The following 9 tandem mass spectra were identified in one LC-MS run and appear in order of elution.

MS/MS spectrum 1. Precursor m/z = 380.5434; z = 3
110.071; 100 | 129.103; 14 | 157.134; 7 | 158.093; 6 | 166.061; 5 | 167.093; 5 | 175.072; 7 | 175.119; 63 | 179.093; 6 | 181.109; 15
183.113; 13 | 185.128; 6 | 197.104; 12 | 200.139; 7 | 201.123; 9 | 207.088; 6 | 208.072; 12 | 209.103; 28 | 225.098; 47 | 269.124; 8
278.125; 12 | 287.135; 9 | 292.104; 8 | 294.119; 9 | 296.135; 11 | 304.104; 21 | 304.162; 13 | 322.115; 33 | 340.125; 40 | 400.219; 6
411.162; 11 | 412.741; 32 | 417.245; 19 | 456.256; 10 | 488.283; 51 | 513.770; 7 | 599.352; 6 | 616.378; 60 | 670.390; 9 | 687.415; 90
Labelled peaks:
175.12  y1+ +R
304.16  y2+ +E
417.25  y3+ +L
488.28  y4+ +A
616.38  y5+ +K
687.42  y6+ +A
412.74  y7++ +H
456.26  y8++ +S
513.77  y9++ +D
158.09  y1-NH3+
287.14  y2-NH3+
400.22  y3-NH3+
599.35  y5-NH3+
670.39  y6-NH3+
201.12  a2+
157.13  AL-CO internal
181.11  HA-CO internal
185.13  AL internal
197.10  SH-CO internal
200.14  AK internal
207.09  SH-H2O internal
209.10  HA internal
225.10  SH internal
278.13  SHA-H2O internal
296.14  SHA internal
322.12  DSH-H2O internal
340.13  DSH internal
411.16  DSHA internal
110.07  H immonium
Putative IDs:
  LDSHAKALER 99%
Mods: none
Calculated mass: 1138.6095 Da

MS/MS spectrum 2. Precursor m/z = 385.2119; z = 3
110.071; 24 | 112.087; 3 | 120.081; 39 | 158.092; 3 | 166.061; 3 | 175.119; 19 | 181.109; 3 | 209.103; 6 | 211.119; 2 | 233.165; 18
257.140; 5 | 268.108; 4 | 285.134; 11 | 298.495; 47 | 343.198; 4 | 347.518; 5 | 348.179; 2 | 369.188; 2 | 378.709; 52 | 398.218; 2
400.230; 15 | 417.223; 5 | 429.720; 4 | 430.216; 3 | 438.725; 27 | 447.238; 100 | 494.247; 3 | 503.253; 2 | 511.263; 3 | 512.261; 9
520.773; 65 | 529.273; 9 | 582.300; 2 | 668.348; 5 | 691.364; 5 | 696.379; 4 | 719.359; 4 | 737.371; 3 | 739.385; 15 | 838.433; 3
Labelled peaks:
175.12  y1+ +R
400.23  y4+ +GPA
529.27  y5+ +E
378.71  y7++ +AR
447.24  y8++ +H
298.50  y8+++
520.77  y9++ +F
347.52  y9+++
398.22  b3+ +LFH
158.09  y1-NH3+
511.26  y5-H2O+
668.35  y6-NH3+
739.39  y7-NH3+
438.73  y8-NH3++
512.26  y9-NH3++
737.37  b6-NH3+
369.19  b6-NH3++
233.17  a2+
181.11  HA-CO internal
209.10  HA internal
257.14  FH-CO internal
285.13  FH internal
494.25  HARE internal
110.07  H immonium
112.09  R-NH3 immonium
120.08  F immonium
Putative IDs:
  LFHAREGPAR 99%
Mods: none
Calculated mass: 1152.6152 Da

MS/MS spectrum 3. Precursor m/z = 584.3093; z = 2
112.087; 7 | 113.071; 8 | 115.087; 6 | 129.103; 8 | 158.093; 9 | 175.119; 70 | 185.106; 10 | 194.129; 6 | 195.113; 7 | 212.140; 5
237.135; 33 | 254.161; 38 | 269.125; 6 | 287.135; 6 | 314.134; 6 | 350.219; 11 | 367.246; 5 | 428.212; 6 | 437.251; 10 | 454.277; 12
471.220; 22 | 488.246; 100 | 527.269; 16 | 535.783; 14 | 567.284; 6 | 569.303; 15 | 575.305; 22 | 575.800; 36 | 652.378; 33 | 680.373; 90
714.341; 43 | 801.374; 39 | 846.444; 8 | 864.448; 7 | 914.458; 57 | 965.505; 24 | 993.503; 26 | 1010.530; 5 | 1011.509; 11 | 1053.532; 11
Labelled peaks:
175.12  y1+ +R
488.25  y4+ +PSE
714.34  y6+ +PE
801.37  y7+ +S
914.46  y8+ +L
535.78  y9++ +R
254.16  b2+ +PR
367.25  b3+ +L
454.28  b4+ +S
680.37  b6+ +PE
993.50  b9+ +PSE
158.09  y1-NH3+
287.14  y2-NH3+
471.22  y4-NH3+
1053.53  y9-NH3+
527.27  y9-NH3++
237.14  b2-NH3+
350.22  b3-NH3+
437.25  b4-NH3+
846.44  b8-H2O+
652.38  a6+
965.51  a9+
575.31  prec-H2O++
575.80  prec-NH3++
314.13  SPE internal
112.09  R-NH3 immonium
Putative IDs:
  PRLSPEPSER 99%
Mods: none
Calculated mass: 1166.6044 Da

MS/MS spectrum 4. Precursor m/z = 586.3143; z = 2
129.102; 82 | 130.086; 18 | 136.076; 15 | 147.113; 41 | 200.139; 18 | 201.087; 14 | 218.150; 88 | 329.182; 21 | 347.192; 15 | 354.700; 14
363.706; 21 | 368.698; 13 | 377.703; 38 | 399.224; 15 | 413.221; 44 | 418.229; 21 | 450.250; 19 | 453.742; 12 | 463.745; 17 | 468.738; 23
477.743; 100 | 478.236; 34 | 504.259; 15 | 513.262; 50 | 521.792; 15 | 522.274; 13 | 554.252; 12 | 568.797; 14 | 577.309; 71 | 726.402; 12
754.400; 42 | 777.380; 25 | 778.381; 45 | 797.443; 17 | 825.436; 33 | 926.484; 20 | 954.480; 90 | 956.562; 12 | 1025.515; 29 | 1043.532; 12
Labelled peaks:
147.11  y1+ +K
218.15  y2+ +A
347.19  y3+ +E
418.23  y4+ +A
521.79  y9++
201.09  b2+ +EA
754.40  b6+
377.70  b6++
825.44  b7+ +A
413.22  b7++
954.48  b8+ +E
477.74  b8++
1025.52  b9+ +A
513.26  b9++
129.10  y1-H2O+
130.09  y1-NH3+
200.14  y2-H2O+
329.18  y3-H2O+
368.70  b6-H2O++
468.74  b8-H2O++
504.26  b9-H2O++
726.40  a6+
797.44  a7+
926.48  a8+
577.31  prec-H2O++
Putative IDs:
  EALRFHAEAK 99%
Mods: none
Calculated mass: 1170.6146 Da

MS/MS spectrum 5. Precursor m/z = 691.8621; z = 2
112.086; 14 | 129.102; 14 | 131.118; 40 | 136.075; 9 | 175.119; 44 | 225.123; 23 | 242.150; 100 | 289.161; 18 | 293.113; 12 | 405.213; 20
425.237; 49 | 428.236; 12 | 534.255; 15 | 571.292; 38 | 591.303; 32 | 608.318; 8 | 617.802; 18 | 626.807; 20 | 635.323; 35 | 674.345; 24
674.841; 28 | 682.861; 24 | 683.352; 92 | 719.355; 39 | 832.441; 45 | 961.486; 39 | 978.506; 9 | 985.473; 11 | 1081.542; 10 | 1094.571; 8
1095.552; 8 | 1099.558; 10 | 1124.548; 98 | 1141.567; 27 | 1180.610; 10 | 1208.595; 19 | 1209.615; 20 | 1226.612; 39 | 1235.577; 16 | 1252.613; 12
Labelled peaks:
175.12  y1+ +R
289.16  y2+ +N
608.32  y4+ +YR
425.24  y6++ +LQ
978.51  y7+ +E
1141.57  y8+ +Y
571.29  y8++
635.32  y9++ +Q
242.15  b2+ +LQ
405.21  b3+ +Y
534.26  b4+ +E
1094.57  b8+
1208.60  b9+ +N
428.24  y3-NH3+
591.30  y4-NH3+
719.36  y5-NH3+
832.44  y6-NH3+
961.49  y7-NH3+
1124.55  y8-NH3+
1252.61  y9-NH3+
626.81  y9-NH3++
225.12  b2-NH3+
1180.61  a9+
682.86  prec-H2O++
683.35  prec-NH3++
293.11  YE internal
112.09  R-NH3 immonium
136.08  Y immonium
Putative IDs:
  LQYELQYRNR 99%
Mods: none
Calculated mass: 1381.7102 Da

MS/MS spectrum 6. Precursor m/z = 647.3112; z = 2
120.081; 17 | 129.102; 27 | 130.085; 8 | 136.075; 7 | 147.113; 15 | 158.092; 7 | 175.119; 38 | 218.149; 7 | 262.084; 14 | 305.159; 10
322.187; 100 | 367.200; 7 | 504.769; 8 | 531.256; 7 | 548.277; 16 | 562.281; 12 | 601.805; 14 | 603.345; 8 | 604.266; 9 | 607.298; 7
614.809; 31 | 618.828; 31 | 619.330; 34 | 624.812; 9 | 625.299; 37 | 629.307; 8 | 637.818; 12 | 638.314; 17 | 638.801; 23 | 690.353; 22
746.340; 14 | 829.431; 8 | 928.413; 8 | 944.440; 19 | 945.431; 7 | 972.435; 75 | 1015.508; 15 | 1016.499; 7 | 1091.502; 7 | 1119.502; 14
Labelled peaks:
175.12  y1+ +R
322.19  y2+ +F
548.28  y4+ +PE
690.35  y6+ +AA
262.08  b2+ +TC[Carbamidomethyl]
604.27  b4+ +WR
746.34  b6+ +AA
972.44  b8+ +PE
1119.50  b9+ +F
158.09  y1-NH3+
305.16  y2-NH3+
531.26  y4-NH3+
829.43  y7-NH3+
1015.51  y8-NH3+
944.44  a8+
1091.50  a9+
638.80  prec-NH3++
120.08  F immonium
Putative IDs:
  TC[Carbamidomethyl]WRAAPEFR 99%
Mods: carbamidomethylation on C2
Calculated mass: 1292.6084 Da

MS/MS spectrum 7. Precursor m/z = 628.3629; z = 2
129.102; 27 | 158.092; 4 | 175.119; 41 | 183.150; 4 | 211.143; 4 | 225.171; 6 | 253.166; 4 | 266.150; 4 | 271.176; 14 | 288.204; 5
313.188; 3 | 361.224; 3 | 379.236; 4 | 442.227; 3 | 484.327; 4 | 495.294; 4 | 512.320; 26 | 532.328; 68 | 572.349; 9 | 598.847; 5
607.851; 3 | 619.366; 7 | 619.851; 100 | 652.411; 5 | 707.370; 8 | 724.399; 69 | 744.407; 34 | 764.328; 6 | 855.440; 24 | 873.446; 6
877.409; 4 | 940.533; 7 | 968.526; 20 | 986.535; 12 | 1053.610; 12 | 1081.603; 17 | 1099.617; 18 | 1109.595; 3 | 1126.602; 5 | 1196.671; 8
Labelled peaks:
175.12  y1+ +R
288.20  y2+ +L
532.33  y4+ +MI
744.41  y6+ +PD
873.45  y7+ +E
986.54  y8+ +L
1099.62  y9+ +L
512.32  b4+
724.40  b6+ +PD
855.44  b7+ +M
968.53  b8+ +I
1081.60  b9+ +L
158.09  y1-NH3+
271.18  y2-NH3+
253.17  b2-NH3+
495.29  b4-NH3+
707.37  b6-NH3+
484.33  a4+
940.53  a8+
1053.61  a9+
619.85  prec-NH3++
Putative IDs:
  RLLEPDMILR 99%
Mods: none
Calculated mass: 1254.7118 Da

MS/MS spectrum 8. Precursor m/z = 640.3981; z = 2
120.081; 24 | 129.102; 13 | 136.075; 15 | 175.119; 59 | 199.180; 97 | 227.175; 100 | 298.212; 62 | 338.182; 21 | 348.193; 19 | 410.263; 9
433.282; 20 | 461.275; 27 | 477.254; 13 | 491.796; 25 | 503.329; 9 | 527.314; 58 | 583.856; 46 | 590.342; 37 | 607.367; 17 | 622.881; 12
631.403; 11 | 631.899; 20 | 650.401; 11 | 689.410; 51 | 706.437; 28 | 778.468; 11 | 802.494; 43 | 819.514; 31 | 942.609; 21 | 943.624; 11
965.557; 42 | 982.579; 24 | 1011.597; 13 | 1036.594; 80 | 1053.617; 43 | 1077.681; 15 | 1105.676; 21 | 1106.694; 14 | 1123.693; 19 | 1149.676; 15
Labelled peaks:
175.12  y1+ +R
338.18  y2+ +Y
607.37  y4+ +LR
706.44  y5+ +V
819.51  y6+ +L
410.26  y6++
982.58  y7+ +Y
491.80  y7++
1053.62  y8+ +A
527.31  y8++
583.86  y9++ +L
227.18  b2+ +LL
298.21  b3+ +A
461.28  b4+ +Y
942.61  b8+
1105.68  b9+ +Y
477.25  y3-NH3+
590.34  y4-NH3+
689.41  y5-NH3+
802.49  y6-NH3+
965.56  y7-NH3+
1036.59  y8-NH3+
1149.68  y9-NH3+
199.18  a2+
433.28  a4+
1077.68  a9+
348.19  LAY internal
136.08  Y immonium
Putative IDs:
  LLAYLVLRYR 99%
Mods: none
Calculated mass: 1278.7812 Da

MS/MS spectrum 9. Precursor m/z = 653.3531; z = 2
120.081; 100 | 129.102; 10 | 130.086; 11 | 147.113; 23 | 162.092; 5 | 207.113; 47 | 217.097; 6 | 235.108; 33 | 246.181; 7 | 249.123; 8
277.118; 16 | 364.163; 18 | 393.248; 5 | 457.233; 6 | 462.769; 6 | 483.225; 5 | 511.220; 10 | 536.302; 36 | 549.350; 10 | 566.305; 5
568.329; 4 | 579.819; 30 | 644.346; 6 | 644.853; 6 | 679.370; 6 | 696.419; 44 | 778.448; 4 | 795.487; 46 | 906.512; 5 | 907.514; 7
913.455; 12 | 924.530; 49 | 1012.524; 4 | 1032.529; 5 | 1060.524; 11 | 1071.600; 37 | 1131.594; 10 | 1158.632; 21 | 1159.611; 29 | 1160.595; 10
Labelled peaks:
147.11  y1+ +K
246.18  y2+ +V
393.25  y3+ +F
549.35  y4+ +R
696.42  y5+ +F
795.49  y6+ +V
924.53  y7+ +E
462.77  y7++
1071.60  y8+ +F
536.30  y8++
1158.63  y9+ +S
579.82  y9++
235.11  b2+ +FS
511.22  b4+ +FE
913.46  b7+ +VFR
457.23  b7++
1060.52  b8+ +F
129.10  y1-H2O+
130.09  y1-NH3+
906.51  y7-H2O+
217.10  b2-H2O+
364.16  b3-H2O+
207.11  a2+
483.23  a4+
1032.53  a8+
644.35  prec-H2O++
249.12  FE-CO internal
277.12  FE internal
120.08  F immonium
644.85  prec-H2O++ iso1
Putative IDs:
  FSFEVFRFVK 99%
Mods: none
Calculated mass: 1304.6917 Da

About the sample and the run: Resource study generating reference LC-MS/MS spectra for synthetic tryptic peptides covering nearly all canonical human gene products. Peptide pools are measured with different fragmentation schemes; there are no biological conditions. The sample: run type: standard. Peptide fragmentation: HCD. The sample consists of synthetic peptides.